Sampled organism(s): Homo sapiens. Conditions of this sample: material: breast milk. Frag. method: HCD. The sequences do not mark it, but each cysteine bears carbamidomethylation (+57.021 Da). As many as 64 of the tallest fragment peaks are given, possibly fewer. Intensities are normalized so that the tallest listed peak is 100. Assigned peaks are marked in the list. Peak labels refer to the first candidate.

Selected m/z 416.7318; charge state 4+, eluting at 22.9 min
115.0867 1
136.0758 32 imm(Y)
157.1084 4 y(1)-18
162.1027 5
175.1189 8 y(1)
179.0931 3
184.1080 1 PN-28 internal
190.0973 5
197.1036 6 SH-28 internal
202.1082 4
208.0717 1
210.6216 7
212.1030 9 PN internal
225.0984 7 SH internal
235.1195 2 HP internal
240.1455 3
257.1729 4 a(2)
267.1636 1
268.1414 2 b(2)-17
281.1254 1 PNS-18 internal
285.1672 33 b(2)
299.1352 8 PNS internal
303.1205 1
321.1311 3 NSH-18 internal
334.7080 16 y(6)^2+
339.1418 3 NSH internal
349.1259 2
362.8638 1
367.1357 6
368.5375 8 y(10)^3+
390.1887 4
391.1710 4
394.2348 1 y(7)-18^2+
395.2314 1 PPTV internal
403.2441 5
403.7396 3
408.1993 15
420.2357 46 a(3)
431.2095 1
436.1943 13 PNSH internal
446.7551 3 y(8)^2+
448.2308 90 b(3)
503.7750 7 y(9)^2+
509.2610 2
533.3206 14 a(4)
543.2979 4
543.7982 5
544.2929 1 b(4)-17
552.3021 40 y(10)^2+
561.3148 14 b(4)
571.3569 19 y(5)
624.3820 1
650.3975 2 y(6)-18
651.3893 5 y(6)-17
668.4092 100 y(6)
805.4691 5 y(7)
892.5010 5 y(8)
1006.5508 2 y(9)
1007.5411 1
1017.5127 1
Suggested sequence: RQYLPNSHPPTVVR 99%
Modified residues: none; Monoisotopic mass: 1662.8954 Da; Share of listed intensity explained: 85%; Bond coverage: 9 of 13; Source protein: Kappa-casein (CSN3, P07498); Location: 96-109; Species: Homo sapiens